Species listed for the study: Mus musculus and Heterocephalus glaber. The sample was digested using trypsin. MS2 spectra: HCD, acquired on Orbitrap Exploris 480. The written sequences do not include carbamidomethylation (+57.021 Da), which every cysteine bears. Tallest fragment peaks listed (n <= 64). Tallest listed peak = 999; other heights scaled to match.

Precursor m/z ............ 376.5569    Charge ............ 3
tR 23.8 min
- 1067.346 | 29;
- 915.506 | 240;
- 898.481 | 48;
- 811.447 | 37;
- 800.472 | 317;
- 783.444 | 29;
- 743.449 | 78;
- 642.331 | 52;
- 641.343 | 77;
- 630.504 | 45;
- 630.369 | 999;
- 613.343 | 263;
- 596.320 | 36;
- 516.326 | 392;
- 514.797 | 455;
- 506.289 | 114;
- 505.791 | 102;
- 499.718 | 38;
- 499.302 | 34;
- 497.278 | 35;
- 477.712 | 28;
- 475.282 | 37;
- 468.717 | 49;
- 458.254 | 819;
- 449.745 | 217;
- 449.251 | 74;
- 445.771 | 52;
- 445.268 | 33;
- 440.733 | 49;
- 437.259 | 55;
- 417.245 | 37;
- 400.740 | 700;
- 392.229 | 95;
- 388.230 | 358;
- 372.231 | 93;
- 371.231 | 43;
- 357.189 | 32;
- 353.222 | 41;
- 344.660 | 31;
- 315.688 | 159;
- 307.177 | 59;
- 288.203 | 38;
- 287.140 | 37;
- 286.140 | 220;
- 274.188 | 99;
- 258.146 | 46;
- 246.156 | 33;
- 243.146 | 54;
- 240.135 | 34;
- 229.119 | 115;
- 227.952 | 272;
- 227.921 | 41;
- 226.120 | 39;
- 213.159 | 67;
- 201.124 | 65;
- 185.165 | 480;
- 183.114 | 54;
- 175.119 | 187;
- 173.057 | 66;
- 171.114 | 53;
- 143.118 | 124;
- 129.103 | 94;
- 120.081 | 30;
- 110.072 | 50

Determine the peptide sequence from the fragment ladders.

The precursor at m/z 376.5569 with charge 3+ has a neutral mass of 1126.649 Da.

y series, read from the C-terminus, starting from water plus a proton (19.018):
y1 175.119: +156.101 = R
y2 274.188: +99.069 = V
y3 388.230: +114.042 = N
y4 516.326: +128.096 = K
y5 630.369: +114.043 = N
y6 743.449: +113.080 = L/I
y7 800.472: +57.023 = G
y8 915.506: +115.034 = D
Going from the last y ion to the whole peptide (MH+): 212.15 = perhaps L/I + V (order unknown)

Partial sequence: [212.15 Da]DGLNKNVR. Any L could be I.

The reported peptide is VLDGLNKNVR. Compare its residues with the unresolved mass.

VL accounts for the 212.15 gap (calc. 212.152).
Calculated mass 1126.646 Da; observed 1126.649 Da.

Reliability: very high, 99%
Matched peaks: 630.369: y5; 458.254: y8++; 400.740: y7++; 185.165: a2; 514.797: y9++; 516.326: y4; 388.230: y3; 800.472: y7; 613.343: y5-NH3; 915.506: y8; 286.140: int LDG; 449.745: y8-NH3++; 175.119: y1; 315.688: y5++; 143.118: int GL-CO; 229.119: int LD; 506.289: y9-H2O++ iso1; 505.791: y9-H2O++; 274.188: y2; 392.229: y7-NH3++; 372.231: y6++; 743.449: y6; 449.251: y8-H2O++; 213.159: b2; 173.057: int DG; 201.124: int LD-CO; 307.177: y5-NH3++; 243.146: int NK; 171.114: int GL; 898.481: y8-NH3; 499.302: y4-NH3; 357.189: int NKN; 783.444: y7-NH3